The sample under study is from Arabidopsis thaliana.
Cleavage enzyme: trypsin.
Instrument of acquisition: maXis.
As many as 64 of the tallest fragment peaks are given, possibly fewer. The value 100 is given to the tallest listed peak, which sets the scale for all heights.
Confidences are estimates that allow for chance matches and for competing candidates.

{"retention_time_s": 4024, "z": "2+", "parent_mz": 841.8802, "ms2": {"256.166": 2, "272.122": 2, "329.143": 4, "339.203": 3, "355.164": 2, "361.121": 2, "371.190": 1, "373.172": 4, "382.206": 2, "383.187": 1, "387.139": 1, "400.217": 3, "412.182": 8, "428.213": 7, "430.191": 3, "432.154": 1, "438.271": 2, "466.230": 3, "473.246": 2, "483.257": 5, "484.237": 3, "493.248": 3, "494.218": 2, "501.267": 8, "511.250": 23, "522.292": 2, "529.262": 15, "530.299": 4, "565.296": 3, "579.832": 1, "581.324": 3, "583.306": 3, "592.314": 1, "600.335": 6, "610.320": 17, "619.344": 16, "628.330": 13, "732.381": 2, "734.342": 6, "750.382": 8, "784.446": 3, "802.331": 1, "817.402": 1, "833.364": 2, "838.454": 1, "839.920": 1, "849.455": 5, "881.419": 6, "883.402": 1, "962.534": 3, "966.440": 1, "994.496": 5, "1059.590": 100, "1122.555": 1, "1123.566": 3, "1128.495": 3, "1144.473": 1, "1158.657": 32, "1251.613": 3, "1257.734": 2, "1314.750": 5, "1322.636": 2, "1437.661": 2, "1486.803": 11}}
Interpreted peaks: 734.342: y6, 881.419: y7 +F, 994.496: y8 +L, 1122.555: y9 +Q, 1251.613: y10 +E, 1322.636: y11 +A, 1437.661: y12 +D, 361.121: b3 +MND, 432.154: b4 +A, 802.331: b7 +EQL, 473.246: y4-NH3, 833.364: precursor-NH3++
Interpretation: MNDAEQLFDEMLAR [high, 90%]
Modifications: none; Mass error: +1.1 ppm; Explained intensity: 8%; Backbone bonds with an ion: 7 of 13; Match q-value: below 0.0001; Observed mass: 1681.746 Da; Stretches of unproven order: M1-N2, D9-R14